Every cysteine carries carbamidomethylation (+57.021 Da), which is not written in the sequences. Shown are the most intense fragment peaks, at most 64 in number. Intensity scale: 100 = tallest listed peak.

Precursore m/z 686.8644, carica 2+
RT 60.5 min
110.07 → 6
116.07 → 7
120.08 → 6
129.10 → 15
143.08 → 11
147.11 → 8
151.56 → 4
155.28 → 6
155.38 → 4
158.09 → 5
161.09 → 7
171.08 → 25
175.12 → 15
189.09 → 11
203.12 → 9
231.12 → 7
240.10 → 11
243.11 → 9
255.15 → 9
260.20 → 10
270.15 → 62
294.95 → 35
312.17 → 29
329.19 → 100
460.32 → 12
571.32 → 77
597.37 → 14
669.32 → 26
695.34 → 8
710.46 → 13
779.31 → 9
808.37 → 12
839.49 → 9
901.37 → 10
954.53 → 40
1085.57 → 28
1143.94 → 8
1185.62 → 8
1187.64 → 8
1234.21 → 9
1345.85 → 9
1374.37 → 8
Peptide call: STVMDEIHTVLK (0.99)
Mods: none
Chemical formula: C59H101N15O20S
Theoretical neutral mass: 1371.7068 Da
Precursor mass error: +5.4 ppm
Share of listed intensity explained: 36%
Protein match: Cell division cycle and apoptosis regulator protein 1 (CCAR1, Q8IX12)
Protein's organism: Homo sapiens
Measured neutral mass: 1371.714 Da
Residues the ladder does not order: S1-T2, T9-V10
Peak assignments: {"y1+": 147.11, "y2+": 260.20, "y4+": 460.32, "y5+": 597.37, "y6+": 710.46, "y7+": 839.49, "y8+": 954.53, "y9+": 1085.57, "b2+": 189.09, "y1-H2O+": 129.10, "b2-H2O+": 171.08, "b3-H2O+": 270.15, "a2+": 161.09, "imm H": 110.07}

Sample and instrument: The biological source of the sample is Homo sapiens. Fragmentation type: HCD.